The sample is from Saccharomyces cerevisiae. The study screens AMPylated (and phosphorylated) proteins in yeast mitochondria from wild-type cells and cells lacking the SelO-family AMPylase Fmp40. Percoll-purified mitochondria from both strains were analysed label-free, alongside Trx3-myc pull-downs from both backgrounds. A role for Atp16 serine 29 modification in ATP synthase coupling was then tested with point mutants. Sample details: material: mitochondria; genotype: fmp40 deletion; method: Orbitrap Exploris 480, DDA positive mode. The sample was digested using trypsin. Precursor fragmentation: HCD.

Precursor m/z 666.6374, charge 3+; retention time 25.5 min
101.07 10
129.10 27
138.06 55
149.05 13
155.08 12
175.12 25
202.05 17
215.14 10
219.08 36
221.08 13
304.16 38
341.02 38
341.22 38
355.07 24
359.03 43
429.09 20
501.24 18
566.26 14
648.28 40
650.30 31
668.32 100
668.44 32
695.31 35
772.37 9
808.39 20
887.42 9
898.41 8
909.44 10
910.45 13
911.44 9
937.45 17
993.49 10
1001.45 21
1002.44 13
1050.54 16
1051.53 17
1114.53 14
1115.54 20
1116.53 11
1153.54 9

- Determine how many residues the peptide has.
  16 residues in total.

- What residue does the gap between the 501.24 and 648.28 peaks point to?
  The two peaks differ by 147.04; this matches methionine (M) with oxidation, residue mass 147.04.

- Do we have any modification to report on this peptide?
  Yes: oxidation on M5.

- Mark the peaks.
  b5+ at 648.28; y2+ at 304.16; y5+ at 695.31; y1+ at 175.12; y6+ at 808.39; b4+ at 501.24; y4+ at 566.26; y7+ at 909.44; imm. Q at 101.07

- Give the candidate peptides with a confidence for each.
  - SRQEM[Oxidation]PTDQTIEFDER (99%)

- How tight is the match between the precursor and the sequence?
  That is an error of +5.4 ppm, since the calculated m/z is 666.6338.

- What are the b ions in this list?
  b4 and b5.

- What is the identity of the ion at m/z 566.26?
  m/z 566.26 = y4+; the last 4 residues (FDER), charge 1+.